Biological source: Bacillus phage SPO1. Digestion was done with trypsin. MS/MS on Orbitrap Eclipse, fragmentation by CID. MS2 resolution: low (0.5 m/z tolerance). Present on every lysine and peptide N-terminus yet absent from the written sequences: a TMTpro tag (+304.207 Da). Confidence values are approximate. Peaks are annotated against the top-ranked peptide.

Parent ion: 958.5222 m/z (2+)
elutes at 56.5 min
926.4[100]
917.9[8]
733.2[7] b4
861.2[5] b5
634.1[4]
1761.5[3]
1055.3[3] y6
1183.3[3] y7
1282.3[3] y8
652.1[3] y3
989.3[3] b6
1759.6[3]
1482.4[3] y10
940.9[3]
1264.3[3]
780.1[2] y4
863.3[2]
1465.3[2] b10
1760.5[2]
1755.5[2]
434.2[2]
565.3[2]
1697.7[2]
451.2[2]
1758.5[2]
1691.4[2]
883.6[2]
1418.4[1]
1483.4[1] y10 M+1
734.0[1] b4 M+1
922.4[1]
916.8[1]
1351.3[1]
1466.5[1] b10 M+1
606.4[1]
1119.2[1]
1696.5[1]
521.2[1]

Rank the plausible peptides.
ESIVQQM(ox)QSNK - very high

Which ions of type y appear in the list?
y3, y4, y6, y7, y8 and y10.

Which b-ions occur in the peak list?
b4, b5, b6 and b10.